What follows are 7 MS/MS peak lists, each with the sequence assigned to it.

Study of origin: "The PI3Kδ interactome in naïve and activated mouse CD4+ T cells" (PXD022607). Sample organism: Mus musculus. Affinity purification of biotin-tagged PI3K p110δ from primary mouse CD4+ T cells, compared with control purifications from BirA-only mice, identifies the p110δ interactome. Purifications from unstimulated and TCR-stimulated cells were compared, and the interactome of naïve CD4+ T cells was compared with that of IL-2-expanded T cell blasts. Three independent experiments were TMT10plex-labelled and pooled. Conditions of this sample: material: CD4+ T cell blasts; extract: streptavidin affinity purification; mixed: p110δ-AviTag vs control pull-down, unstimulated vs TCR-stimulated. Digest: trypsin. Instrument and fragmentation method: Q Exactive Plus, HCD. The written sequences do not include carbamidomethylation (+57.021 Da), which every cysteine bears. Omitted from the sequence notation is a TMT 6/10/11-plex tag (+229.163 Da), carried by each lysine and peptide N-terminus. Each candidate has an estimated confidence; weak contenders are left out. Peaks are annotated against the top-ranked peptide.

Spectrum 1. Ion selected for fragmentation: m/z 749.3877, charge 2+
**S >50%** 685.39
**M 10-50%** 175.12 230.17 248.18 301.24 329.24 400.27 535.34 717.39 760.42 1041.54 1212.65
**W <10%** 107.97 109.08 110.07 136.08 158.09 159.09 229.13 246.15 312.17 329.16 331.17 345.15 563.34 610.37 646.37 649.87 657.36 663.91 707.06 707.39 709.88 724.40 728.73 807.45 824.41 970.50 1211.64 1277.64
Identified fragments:
y1: 175.12
y2: 246.15
b1: 329.24
b2: 400.27
b3: 563.34
b5: 824.41
y1-NH3: 158.09
y2-NH3: 229.13
y6-CH4SO: 610.37
y7-CH4SO: 724.40
b4-CH4SO: 646.37
b5-CH4SO: 760.42
a1: 301.24
a3: 535.34
prec-CH4SO^2: 717.39
immonium Y: 136.08
tag ion: 230.17
Possible sequences:
* VAYM[Oxidation]NPIAM[Oxidation]AR: secure
Modifications: oxidation on M4 and oxidation on M9; From protein: Protein FAM133B (Fam133b, Q9CVI2); Position in protein: 8-18

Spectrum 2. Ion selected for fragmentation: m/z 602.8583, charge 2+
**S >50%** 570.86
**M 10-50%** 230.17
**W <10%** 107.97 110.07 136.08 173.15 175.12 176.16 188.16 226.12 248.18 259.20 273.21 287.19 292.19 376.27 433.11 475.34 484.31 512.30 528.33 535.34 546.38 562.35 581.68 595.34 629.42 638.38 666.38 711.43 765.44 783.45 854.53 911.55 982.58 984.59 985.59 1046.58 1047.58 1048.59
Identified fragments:
y1: 376.27
y2: 475.34
y3: 546.38
b1: 287.19
b3: 512.30
y4-CH4SO: 629.42
y6-CH4SO: 854.53
b5-CH4SO: 666.38
b6-CH4SO: 765.44
a1: 259.20
a3: 484.31
prec-CH4SO^2: 570.86
tag ion: 230.17
Possible sequences:
* GPQM[Oxidation]AVK: probable
Modifications: oxidation on M4; From protein: AHNAK nucleoprotein (Ahnak, E9Q616); Position in protein: 537-543

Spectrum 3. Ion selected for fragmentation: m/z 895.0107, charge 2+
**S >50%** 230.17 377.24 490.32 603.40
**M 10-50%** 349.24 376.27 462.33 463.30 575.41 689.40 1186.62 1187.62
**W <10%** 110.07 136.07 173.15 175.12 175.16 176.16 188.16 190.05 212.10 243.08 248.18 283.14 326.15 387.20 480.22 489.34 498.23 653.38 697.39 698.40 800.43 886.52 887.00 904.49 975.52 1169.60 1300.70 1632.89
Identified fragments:
y1: 376.27
y2: 463.30
y4: 689.40
y6: 904.49
y7: 975.52
y9: 1186.62
b1: 377.24
b2: 490.32
b3: 603.40
y5-NH3: 800.43
a1: 349.24
a2: 462.33
a3: 575.41
internal-PN: 212.10
internal-PNA: 283.14
internal-PNASQ: 498.23
tag ion: 230.17
Possible sequences:
* FLIPNASQPESK: secure
Modifications: only the fixed ones; From protein: 14-3-3 protein zeta/delta (Ywhaz, P63101); Position in protein: 104-115

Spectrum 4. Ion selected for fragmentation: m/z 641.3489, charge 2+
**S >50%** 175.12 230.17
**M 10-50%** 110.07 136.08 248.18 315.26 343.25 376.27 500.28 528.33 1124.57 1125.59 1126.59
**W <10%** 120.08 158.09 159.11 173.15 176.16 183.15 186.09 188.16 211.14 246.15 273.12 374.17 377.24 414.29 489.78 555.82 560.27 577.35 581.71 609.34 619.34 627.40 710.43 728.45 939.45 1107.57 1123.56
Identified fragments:
y1: 175.12
y8: 939.45
b1: 343.25
b2: 414.29
b3: 528.33
b4: 627.40
b5: 728.45
y1-NH3: 158.09
y2-NH3: 273.12
y3-NH3: 374.17
b5-H2O: 710.43
a1: 315.26
immonium Y: 136.08
tag ion: 230.17
Possible sequences:
* LANVTYTDR: secure
Modifications: only the fixed ones; From protein: U7 snRNA-associated Sm-like protein LSm10 (Lsm10, Q8QZX5); Position in protein: 54-62

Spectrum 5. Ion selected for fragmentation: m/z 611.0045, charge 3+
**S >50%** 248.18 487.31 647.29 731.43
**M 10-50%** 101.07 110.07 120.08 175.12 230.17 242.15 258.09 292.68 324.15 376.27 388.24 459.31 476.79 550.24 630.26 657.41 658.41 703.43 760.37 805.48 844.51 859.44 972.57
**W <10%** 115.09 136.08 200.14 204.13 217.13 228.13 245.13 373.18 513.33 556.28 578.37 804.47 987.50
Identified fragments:
y1: 175.12
y4: 550.24
y5: 647.29
y5^2: 324.15
y6: 760.37
y7: 859.44
y8: 987.50
b2: 388.24
b3: 487.31
b5: 731.43
b6: 844.51
b7: 972.57
y3-NH3: 373.18
y5-NH3: 630.26
a3: 459.31
a5: 703.43
internal-QV-CO: 200.14
internal-PF-CO: 217.13
internal-QV: 228.13
internal-LQ: 242.15
internal-PF: 245.13
internal-PC: 258.09
immonium Q: 101.07
immonium F: 120.08
tag ion: 230.17
Possible sequences:
* TGVPFLQVIPCSQR: secure
Modifications: only the fixed ones; From protein: WD repeat-containing protein 11 (Wdr11, Q8K1X1); Position in protein: 287-300

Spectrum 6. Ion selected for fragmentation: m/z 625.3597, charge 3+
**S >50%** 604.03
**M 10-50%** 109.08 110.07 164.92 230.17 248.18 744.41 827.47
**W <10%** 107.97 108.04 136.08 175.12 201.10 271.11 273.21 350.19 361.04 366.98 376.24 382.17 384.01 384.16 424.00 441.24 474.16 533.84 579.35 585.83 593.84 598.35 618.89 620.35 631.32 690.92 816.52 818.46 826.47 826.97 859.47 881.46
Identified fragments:
y1: 175.12
y5: 816.52
y7^2: 533.84
y9^2: 618.89
b5-CH4SO: 631.32
b6-CH4SO: 744.41
b7-CH4SO: 881.46
a2: 376.24
prec-CH4SO^3: 604.03
immonium H: 110.07
tag ion: 230.17
Possible sequences:
* SSM[Oxidation]SGLHLVKQGR: probable
Modifications: oxidation on M3; From protein: Acetyl-CoA carboxylase 1 (Acaca, Q5SWU9); Position in protein: 76-88

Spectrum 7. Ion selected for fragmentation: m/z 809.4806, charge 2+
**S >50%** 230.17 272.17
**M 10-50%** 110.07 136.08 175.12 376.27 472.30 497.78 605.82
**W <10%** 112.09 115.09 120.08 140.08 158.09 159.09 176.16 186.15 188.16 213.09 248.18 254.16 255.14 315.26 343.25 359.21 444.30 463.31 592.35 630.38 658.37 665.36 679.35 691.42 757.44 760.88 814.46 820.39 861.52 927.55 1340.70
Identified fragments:
y1: 376.27
y2: 463.31
y3: 592.35
y4: 691.42
y6: 861.52
b1: 343.25
b2: 472.30
b3: 658.37
b4: 757.44
b5: 814.46
b6: 927.55
a1: 315.26
a2: 444.30
a3: 630.38
immonium W: 159.09
tag ion: 230.17
Possible sequences:
* LEWVGLVESK: secure
Modifications: only the fixed ones